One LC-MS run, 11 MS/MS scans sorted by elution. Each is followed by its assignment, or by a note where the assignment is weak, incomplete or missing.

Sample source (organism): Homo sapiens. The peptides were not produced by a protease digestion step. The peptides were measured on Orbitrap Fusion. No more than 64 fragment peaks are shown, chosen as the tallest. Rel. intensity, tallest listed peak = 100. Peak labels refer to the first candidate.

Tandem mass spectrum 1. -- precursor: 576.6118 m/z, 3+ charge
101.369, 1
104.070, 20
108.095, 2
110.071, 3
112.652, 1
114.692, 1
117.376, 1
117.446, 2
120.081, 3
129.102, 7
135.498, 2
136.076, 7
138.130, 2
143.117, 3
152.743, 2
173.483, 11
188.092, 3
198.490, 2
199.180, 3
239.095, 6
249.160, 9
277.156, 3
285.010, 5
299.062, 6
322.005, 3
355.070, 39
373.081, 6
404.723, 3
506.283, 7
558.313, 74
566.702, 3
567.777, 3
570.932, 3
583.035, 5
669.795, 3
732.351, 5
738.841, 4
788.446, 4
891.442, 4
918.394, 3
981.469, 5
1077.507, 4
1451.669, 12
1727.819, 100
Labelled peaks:
* 110.07 = imm. H
* 136.08 = imm. Y
* 249.16 = a2
* 277.16 = b2
* 506.28 = y4
* 570.93 = parent-NH3³⁺
* 669.80 = y12²⁺
* 891.44 = y8
* 1077.51 = y10
* 1451.67 = y13
* 1727.82 = parent
Interpretation: YILNM[Oxidation]ADEAGQPHRP (confidence 90%)
Precursor mass error: +2.2 ppm; Explained intensity: 39%; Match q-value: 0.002

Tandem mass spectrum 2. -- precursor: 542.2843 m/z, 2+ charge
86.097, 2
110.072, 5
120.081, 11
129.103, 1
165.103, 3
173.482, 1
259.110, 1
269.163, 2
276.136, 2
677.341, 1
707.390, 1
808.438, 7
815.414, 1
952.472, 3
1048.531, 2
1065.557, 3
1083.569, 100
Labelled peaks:
* 86.10 = imm. L/I
* 110.07 = imm. H
* 120.08 = imm. F
* 259.11 = b2-NH3
* 269.16 = y2
* 276.14 = b2
* 707.39 = y6
* 808.44 = y7
* 815.41 = b7
* 952.47 = b8
* 1083.57 = parent
Interpretation: FQTSHTLHL (confidence 99%)
Precursor mass error: +2.9 ppm; Explained intensity: 92%; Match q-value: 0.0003

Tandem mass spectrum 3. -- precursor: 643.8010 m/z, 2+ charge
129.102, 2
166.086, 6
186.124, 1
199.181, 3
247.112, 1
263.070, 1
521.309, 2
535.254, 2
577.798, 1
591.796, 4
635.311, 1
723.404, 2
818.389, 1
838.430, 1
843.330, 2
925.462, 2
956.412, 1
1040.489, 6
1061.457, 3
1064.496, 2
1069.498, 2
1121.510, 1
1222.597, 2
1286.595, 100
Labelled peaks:
* 166.09 = y1
* 247.11 = b2
* 521.31 = y5
* 723.40 = y7
* 838.43 = y8
* 925.46 = y9
* 1040.49 = y10
* 1064.50 = b10
* 1121.51 = b11
* 1286.60 = parent
Interpretation: VM[Oxidation]DSDTTGKLGF (confidence 99%)
Precursor mass error: +1.1 ppm; Explained intensity: 82%; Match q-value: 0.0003

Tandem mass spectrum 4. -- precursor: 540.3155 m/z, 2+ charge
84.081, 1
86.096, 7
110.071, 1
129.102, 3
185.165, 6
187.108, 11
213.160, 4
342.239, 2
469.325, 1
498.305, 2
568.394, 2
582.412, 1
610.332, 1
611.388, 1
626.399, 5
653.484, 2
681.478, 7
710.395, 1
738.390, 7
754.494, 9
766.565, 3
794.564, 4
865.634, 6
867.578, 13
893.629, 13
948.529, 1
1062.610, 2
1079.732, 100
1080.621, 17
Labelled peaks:
* 86.10 = imm. L/I
* 342.24 = y3
* 610.33 = b5
* 710.40 = a6
* 738.39 = b6
* 948.53 = b8
Interpretation: RQEPVQPLL (confidence 90%)
Precursor mass error: +2.7 ppm; Explained intensity: 8%; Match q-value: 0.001
Likely also present: VLLKARLVPA, charge 2, m/z 540.37; its peaks: y2 187.11, b2 213.16, y6 626.40, b6 681.48, y7 754.49, b7 794.56, y8 867.58, b8 893.63

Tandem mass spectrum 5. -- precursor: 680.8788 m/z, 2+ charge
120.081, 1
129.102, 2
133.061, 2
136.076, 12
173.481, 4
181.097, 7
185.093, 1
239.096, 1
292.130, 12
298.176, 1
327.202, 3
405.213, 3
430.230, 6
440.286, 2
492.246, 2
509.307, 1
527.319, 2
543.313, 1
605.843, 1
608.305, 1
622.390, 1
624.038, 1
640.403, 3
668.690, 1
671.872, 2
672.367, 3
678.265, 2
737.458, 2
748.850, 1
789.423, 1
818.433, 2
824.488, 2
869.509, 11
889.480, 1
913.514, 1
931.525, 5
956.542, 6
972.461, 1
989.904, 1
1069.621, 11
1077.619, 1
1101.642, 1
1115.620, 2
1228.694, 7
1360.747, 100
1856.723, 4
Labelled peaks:
* 133.06 = y1
* 136.08 = imm. Y
* 292.13 = b2
* 298.18 = int(LSP)
* 327.20 = y6-H2O²⁺
* 405.21 = b3
* 430.23 = y4
* 440.29 = int(PTKL)
* 492.25 = b4
* 543.31 = y5
* 605.84 = b11-H2O²⁺
* 671.87 = parent-H2O²⁺
* 672.37 = parent-NH3²⁺
* 818.43 = b7
* 869.51 = y8
* 913.51 = b8-H2O
* 931.53 = b8
* 956.54 = y9
* 1069.62 = y10
* 1115.62 = b10
* 1228.69 = b11
* 1360.75 = parent
Interpretation: YQLSPTKLPSIN (confidence 99%)
Precursor mass error: +2.4 ppm; Explained intensity: 81%; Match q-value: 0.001

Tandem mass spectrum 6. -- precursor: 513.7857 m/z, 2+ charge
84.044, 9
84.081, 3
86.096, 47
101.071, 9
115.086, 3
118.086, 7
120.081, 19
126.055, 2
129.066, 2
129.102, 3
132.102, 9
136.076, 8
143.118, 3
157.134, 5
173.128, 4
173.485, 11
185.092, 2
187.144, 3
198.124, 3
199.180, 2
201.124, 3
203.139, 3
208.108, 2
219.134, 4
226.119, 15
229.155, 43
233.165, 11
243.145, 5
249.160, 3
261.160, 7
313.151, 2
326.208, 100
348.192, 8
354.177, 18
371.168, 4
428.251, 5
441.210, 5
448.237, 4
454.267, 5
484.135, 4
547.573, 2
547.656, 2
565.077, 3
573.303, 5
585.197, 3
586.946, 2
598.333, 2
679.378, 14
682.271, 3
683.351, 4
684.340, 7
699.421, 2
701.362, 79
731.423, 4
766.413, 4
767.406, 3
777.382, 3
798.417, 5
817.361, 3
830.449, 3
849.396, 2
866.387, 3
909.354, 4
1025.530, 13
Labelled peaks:
* 84.04 = imm. Q-NH3
* 86.10 = imm. L/I
* 101.07 = imm. Q
* 120.08 = imm. F
* 132.10 = y1
* 173.13 = int(LS-CO)
* 185.09 = int(SP)
* 198.12 = int(PQ-CO)
* 201.12 = int(LS)
* 226.12 = int(PQ)
* 229.16 = y2
* 233.17 = a2
* 261.16 = b2
* 313.15 = int(SPQ)
* 326.21 = y3
* 348.19 = b3
* 354.18 = int(PQQ)
* 441.21 = int(SPQQ)
* 454.27 = y4
* 573.30 = b5
* 679.38 = y6
* 683.35 = b6-H2O
* 684.34 = b6-NH3
* 701.36 = b6
* 766.41 = y7
* 798.42 = b7
Interpretation: FLSPQQPPL (confidence 99%)
Precursor mass error: +2.2 ppm; Explained intensity: 75%; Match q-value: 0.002

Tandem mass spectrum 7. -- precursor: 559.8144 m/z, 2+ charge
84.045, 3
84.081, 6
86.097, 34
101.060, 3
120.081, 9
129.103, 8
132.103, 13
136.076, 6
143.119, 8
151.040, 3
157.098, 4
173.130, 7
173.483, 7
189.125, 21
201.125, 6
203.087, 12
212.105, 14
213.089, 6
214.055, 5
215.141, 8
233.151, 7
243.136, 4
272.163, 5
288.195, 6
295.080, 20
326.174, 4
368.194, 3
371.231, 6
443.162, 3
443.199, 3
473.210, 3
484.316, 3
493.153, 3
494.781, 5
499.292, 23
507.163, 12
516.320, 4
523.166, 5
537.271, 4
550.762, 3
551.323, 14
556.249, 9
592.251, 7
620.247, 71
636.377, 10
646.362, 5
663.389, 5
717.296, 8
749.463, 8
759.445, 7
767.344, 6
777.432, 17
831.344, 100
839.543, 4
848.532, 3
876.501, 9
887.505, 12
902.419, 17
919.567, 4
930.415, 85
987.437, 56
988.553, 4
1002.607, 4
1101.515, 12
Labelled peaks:
* 84.05 = imm. E-H2O
* 86.10 = imm. L/I
* 120.08 = imm. F
* 215.14 = a2
* 243.14 = b2
* 499.29 = y4-NH3
* 516.32 = y4
* 646.36 = y5-NH3
* 663.39 = y5
* 777.43 = y6
* 876.50 = y7
Interpretation: ELVNFIERV (confidence 90%)
Precursor mass error: +1.0 ppm; Explained intensity: 15%; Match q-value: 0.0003

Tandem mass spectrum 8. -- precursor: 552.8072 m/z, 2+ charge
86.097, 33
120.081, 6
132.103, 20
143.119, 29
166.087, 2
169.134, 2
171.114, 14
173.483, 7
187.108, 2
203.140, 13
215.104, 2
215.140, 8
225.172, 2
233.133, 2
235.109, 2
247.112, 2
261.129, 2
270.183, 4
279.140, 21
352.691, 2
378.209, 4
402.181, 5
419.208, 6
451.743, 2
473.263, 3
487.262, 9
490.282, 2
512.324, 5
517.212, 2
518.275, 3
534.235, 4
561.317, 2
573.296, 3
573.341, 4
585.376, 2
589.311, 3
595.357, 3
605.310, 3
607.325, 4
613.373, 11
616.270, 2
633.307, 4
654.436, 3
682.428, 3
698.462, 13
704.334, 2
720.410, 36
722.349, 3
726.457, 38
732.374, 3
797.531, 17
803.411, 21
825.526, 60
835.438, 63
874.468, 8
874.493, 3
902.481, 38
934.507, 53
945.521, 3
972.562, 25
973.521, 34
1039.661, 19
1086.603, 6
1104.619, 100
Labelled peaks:
* 86.10 = imm. L/I
* 120.08 = imm. F
* 132.10 = y1
* 143.12 = a2
* 171.11 = b2
* 187.11 = int(VD-CO)
* 203.14 = y2
* 215.10 = int(VD)
* 270.18 = b3
* 419.21 = int(DFR)
* 451.74 = b8²⁺
* 487.26 = b9²⁺
* 518.28 = int(VDFR)
* 534.24 = int(DFRD)
* 573.34 = y5
* 720.41 = y6
* 803.41 = b7
* 835.44 = y7
* 902.48 = b8
* 934.51 = y8
* 945.52 = a9
* 973.52 = b9
* 1104.62 = parent
Interpretation: GLVDFRDVAL (confidence 99%)
Precursor mass error: +2.1 ppm; Explained intensity: 62%; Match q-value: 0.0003
Likely also present: RILETLVM[Oxidation]L, charge 2, m/z 552.33; its peaks: y2 279.14, y3 378.21, b4 512.32, b5 613.37, b6 726.46, b7 825.53, b8 972.56

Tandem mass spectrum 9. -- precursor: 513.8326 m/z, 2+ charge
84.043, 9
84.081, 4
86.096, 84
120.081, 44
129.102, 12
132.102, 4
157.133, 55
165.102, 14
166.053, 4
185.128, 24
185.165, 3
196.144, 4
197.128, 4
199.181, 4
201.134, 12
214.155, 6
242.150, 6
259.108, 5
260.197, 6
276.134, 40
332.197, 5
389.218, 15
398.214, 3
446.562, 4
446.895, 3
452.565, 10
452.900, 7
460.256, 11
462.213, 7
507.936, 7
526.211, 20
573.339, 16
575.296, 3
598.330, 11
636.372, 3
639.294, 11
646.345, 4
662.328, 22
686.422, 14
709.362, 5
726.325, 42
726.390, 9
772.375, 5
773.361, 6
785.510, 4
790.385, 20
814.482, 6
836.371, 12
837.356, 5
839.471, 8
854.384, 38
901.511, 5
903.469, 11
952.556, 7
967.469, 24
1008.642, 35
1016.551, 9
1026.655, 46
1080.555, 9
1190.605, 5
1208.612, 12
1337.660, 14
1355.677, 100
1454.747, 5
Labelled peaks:
* 84.04 = imm. E-H2O
* 84.08 = imm. K-NH3
* 86.10 = imm. L/I
* 132.10 = y1
* 214.16 = a2
* 242.15 = b2
* 260.20 = y2
* 636.37 = b6-H2O
* 785.51 = y7
* 1026.66 = parent
Interpretation: QLLEAVLKL (confidence 40%)

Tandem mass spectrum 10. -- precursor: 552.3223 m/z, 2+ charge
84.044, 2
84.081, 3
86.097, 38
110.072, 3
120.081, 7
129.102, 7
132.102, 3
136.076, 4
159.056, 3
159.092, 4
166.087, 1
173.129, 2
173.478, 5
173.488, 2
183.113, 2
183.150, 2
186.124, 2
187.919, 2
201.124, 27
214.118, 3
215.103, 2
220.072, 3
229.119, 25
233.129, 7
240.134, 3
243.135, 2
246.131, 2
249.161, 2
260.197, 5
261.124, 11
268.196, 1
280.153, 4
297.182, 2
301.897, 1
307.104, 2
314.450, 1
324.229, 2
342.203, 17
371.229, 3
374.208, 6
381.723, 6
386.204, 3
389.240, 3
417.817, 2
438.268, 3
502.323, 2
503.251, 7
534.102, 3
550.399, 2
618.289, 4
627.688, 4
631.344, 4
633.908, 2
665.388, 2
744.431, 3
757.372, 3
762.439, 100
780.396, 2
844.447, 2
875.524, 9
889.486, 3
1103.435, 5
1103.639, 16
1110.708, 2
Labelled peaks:
* 84.04 = imm. E-H2O
* 84.08 = imm. K-NH3
* 86.10 = imm. L/I
* 132.10 = y1
* 136.08 = imm. Y
* 201.12 = a2
* 229.12 = b2
* 233.13 = int(PY-CO)
* 243.14 = int(LE)
* 260.20 = y2
* 261.12 = int(PY)
* 324.23 = int(LIP)
* 342.20 = b3
* 371.23 = y3-H2O
* 374.21 = int(IPY)
* 381.72 = y6²⁺
* 389.24 = y3
* 438.27 = y7²⁺
* 502.32 = y4
* 503.25 = int(PYLE)
* 631.34 = int(PYLEK)
* 665.39 = y5
* 744.43 = y6-H2O
* 762.44 = y6
* 844.45 = b7
* 875.52 = y7
* 1103.64 = parent
Interpretation: DLIPYLEKL (confidence 99%)
Precursor mass error: +2.4 ppm; Explained intensity: 75%; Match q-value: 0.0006

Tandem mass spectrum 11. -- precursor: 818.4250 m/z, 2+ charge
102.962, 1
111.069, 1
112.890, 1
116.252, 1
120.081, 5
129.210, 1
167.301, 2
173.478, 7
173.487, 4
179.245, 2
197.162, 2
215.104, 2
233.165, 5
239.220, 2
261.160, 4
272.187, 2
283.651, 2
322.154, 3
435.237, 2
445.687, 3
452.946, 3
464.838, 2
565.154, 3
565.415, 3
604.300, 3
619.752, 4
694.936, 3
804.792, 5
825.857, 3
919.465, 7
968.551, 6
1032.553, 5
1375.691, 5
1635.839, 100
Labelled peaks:
* 120.08 = imm. F
* 233.17 = a2
* 261.16 = b2
* 322.15 = y2
* 435.24 = y3
* 604.30 = b5
* 919.47 = y7
* 968.55 = y8-CH4SO
* 1032.55 = y8
* 1375.69 = y11
* 1635.84 = parent
Interpretation: FLEDVLNEIQLRM[Oxidation] (confidence 90%)
Precursor mass error: +1.0 ppm; Explained intensity: 71%; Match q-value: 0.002